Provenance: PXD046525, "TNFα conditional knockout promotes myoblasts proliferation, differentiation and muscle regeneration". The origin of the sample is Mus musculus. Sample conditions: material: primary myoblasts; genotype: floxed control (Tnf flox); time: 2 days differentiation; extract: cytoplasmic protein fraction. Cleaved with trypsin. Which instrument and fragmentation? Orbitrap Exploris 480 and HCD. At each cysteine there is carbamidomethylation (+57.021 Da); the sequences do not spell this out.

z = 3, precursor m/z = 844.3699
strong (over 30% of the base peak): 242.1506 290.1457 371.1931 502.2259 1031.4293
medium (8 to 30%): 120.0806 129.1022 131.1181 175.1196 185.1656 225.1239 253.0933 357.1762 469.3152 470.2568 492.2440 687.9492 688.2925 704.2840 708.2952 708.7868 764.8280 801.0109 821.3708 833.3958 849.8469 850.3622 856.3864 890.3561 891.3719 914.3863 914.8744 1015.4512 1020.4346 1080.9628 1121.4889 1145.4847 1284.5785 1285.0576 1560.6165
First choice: LQEVPHEGPMCDLLWSDPDDR and a sodium ion in place of a proton (+21.982 Da), position not fixed by the fragments (0.90)
Assigned peaks: 1031.43: y17^2; 502.23: y4; 371.19: b3; 242.15: b2; 290.15: y2; 890.36: y7; 1145.48: y19^2; 175.12: y1; 704.28: y6; 821.37: b14^2; 764.83: b13^2; 1080.96: y18^2; 225.12: b2-17; 708.30: b12^2; 914.39: y15^2; 357.18: internal QEV; 470.26: b4; 849.85: y14^2; 1015.45: b17^2; 1121.49: b19^2